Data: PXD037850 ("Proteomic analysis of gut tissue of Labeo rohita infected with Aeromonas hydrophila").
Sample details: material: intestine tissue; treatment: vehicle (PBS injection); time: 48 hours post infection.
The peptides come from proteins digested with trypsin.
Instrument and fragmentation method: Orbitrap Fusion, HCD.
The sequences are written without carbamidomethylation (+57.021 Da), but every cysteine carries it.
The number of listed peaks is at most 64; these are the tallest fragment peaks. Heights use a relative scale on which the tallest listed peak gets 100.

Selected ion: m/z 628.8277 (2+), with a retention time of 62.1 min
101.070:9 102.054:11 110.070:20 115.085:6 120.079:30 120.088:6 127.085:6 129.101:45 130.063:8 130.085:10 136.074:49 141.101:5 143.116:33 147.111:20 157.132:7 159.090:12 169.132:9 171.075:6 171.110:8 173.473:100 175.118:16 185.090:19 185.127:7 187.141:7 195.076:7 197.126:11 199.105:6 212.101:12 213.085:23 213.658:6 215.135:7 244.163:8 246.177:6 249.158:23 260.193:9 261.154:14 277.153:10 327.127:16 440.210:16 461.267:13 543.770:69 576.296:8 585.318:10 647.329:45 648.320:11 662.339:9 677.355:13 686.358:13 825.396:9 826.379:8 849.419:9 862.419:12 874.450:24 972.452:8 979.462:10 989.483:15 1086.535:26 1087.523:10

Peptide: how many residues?
The peptide is 12 residues long.

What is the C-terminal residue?
It is lysine (K).

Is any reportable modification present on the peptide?
No.

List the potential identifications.
#1 GLPDNIADSLNK - 99%

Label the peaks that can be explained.
147.11 [y1]; 261.15 [y2]; 461.27 [y4]; 576.30 [y5]; 647.33 [y6]; 874.45 [y8]; 989.48 [y9]; 1086.54 [y10]; 543.77 [y10++]; 171.11 [b2]; 129.10 [y1-H2O]; 130.09 [y1-NH3]; 972.45 [y9-NH3]; 979.46 [b10-NH3]; 143.12 [a2]; 327.13 [int(PDN)]; 440.21 [int(LPDN)]

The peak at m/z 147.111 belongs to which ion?
m/z 147.111 represents y1, namely the last residue (K), charge 1+.

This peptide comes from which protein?
Malate dehydrogenase, cytoplasmic (ROHU_018147, A0A498NFB1), residues 423 to 434.

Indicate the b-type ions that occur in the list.
b2.

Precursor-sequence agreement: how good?
Expected m/z 628.8277; deviation 0.0 ppm.